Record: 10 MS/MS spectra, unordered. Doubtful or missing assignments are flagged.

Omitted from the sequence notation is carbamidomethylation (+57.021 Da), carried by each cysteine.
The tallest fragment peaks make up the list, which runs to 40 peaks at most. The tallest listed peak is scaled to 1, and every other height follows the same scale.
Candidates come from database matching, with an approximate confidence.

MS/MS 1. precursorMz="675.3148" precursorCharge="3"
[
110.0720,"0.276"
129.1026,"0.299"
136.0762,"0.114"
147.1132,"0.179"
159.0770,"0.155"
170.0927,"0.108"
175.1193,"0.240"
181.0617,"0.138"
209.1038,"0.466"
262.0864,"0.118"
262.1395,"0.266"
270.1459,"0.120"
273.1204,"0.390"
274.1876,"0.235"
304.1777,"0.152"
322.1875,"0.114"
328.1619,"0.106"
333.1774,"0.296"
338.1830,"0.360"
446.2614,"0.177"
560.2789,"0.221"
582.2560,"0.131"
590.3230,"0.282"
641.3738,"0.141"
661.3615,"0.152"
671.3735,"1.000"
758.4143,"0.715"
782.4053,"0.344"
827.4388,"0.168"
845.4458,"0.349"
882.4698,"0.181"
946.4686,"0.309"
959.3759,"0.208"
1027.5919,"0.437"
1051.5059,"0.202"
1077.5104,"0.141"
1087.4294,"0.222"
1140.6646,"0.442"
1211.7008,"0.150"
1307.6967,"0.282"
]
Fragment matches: none
Shortlist: no peptide assigned

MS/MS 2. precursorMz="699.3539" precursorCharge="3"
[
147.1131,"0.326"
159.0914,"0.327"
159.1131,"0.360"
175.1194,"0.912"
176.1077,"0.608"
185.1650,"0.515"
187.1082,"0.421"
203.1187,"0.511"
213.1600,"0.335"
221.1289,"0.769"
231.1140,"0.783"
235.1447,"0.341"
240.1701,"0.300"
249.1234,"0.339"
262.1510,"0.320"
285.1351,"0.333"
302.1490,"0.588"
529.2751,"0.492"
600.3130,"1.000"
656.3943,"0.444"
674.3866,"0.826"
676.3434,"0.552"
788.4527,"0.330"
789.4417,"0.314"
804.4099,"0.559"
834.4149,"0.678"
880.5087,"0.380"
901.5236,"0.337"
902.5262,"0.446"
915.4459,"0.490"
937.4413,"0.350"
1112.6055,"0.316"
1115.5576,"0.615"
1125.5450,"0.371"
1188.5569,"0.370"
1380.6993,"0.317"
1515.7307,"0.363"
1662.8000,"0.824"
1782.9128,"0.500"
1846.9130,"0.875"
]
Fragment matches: none
Shortlist: unknown

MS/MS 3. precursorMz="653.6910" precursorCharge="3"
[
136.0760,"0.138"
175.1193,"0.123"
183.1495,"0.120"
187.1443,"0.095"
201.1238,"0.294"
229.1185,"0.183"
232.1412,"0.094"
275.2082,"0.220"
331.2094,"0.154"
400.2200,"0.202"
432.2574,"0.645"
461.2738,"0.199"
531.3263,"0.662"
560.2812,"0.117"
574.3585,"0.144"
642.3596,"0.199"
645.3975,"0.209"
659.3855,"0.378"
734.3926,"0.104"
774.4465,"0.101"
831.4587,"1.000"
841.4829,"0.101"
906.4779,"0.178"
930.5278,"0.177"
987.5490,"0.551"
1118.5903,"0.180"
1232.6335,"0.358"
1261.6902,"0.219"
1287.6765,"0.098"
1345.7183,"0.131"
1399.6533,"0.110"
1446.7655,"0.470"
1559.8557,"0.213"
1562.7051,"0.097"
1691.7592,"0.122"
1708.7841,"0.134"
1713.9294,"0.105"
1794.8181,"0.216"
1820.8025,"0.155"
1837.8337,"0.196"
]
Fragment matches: none
Shortlist: no peptide assigned

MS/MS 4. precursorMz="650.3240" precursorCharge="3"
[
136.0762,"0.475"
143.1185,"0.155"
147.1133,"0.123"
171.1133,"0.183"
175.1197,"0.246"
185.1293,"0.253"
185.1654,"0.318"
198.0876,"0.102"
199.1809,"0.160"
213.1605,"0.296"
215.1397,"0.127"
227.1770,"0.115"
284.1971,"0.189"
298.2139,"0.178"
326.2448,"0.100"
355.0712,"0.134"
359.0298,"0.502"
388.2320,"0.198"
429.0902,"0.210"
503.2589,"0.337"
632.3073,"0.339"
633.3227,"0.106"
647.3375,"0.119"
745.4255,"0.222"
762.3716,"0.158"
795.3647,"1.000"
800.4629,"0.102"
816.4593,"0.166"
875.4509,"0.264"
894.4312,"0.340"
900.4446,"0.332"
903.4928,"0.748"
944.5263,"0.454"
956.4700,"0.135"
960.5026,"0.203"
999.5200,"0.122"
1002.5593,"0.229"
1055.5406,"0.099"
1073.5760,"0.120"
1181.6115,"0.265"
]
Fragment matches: none
Shortlist: none found

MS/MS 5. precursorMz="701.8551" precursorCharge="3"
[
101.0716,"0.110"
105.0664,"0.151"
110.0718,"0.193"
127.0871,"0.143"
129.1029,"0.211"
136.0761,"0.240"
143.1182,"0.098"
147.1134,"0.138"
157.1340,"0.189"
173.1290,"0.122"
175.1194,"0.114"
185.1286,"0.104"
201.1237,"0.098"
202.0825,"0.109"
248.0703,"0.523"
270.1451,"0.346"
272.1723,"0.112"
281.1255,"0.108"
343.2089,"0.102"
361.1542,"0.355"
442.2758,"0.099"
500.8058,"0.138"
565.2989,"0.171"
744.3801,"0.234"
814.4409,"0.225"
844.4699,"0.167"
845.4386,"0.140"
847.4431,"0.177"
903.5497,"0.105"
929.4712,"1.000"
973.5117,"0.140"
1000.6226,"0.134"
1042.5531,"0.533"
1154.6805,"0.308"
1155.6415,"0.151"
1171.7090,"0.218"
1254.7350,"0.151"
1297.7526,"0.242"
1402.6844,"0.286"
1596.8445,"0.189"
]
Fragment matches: none
Shortlist: unassigned

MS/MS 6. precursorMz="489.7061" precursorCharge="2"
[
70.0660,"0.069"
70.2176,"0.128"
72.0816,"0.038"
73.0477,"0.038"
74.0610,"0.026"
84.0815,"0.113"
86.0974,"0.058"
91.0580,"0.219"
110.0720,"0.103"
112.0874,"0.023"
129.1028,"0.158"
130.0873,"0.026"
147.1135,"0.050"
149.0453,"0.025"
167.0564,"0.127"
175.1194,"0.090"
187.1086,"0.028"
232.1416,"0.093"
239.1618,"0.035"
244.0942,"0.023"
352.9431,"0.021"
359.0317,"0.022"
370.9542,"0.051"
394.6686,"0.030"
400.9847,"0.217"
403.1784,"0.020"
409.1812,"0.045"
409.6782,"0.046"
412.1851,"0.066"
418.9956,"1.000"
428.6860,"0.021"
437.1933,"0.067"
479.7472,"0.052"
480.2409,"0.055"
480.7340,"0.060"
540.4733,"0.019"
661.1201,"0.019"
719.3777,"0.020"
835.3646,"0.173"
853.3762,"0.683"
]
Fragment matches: none
Shortlist: not identified

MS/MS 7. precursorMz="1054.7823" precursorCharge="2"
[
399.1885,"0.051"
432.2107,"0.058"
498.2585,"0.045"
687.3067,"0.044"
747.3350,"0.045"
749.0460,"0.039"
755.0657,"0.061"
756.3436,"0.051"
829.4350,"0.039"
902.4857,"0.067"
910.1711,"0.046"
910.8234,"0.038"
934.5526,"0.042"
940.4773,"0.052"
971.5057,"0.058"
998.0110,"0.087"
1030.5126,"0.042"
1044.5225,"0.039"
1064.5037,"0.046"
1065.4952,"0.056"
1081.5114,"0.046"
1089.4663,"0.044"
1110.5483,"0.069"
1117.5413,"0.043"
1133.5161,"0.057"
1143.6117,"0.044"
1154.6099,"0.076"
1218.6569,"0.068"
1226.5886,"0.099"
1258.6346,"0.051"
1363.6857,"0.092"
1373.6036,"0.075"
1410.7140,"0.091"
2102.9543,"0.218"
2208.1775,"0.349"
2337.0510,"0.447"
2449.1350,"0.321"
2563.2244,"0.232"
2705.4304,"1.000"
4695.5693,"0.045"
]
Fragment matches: none
Shortlist: unidentified

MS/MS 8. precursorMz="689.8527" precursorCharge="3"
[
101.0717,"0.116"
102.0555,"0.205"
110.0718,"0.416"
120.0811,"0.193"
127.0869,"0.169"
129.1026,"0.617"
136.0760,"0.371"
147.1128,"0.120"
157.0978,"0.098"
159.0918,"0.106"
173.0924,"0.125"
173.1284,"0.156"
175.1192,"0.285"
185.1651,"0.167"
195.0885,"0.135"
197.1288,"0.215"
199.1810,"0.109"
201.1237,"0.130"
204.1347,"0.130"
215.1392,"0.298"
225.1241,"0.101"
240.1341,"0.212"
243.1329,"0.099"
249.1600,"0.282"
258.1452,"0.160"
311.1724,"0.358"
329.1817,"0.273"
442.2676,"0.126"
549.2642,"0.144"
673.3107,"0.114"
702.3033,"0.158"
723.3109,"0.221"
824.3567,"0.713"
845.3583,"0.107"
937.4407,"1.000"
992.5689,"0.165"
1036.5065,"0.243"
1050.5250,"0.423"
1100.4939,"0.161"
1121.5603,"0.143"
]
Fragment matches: none
Shortlist: unknown

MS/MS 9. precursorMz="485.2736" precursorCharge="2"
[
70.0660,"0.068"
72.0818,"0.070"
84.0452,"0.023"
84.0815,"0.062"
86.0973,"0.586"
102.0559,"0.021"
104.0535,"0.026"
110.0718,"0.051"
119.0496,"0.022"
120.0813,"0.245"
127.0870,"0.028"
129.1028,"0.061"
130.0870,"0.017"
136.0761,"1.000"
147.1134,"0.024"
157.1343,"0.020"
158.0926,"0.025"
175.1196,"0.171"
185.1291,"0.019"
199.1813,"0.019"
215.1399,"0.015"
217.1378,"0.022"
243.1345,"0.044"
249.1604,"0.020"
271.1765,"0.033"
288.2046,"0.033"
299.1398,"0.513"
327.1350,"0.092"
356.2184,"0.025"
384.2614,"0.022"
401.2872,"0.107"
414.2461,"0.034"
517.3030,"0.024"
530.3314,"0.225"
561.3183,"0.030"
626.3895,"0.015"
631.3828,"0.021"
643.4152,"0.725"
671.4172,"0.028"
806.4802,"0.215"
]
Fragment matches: 175.1196 (y1 +R); 288.2046 (y2 +I); 401.2872 (y3 +L); 530.3314 (y4 +E); 643.4152 (y5 +L); 806.4802 (y6 +Y); 327.1350 (b2 +YY); 158.0926 (y1-NH3); 271.1765 (y2-NH3); 384.2614 (y3-NH3); 626.3895 (y5-NH3); 299.1398 (a2); 215.1399 (internal LE-CO); 243.1345 (internal LE); 356.2184 (internal LEL); 84.0452 (imm. E-H2O); 86.0973 (imm. L/I); 102.0559 (imm. E); 136.0761 (imm. Y)
Shortlist:
  YYLELIR [95%]
Chemical formula: C47H72N10O12 | Theoretical neutral mass: 968.5331 Da | Mass error: -0.5 ppm | Cleavages seen: 6 of 6 | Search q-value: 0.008

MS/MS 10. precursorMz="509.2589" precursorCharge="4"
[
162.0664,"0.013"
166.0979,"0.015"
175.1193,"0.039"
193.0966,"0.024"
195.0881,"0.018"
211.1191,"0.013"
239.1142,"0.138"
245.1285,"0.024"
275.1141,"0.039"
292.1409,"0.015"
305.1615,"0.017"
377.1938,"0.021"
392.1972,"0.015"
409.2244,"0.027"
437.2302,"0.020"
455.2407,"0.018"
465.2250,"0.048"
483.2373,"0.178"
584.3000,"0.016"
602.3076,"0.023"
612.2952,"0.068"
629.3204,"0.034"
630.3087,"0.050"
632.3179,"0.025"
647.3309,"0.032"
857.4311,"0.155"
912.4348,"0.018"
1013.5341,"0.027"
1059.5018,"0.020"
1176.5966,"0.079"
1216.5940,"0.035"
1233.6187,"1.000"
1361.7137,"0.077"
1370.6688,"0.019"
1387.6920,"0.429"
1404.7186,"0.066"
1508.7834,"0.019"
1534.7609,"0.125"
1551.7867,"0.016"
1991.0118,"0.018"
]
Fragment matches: none
Shortlist: unidentified

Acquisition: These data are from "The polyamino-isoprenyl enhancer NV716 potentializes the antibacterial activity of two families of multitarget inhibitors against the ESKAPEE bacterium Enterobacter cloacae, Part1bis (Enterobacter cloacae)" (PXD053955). Sample species: Enterobacter cloacae. Enzyme: trypsin. Instrument used: Q Exactive Plus. These are deconvoluted peaks, so an ion of higher charge, the precursor included, can appear at its 1+ m/z.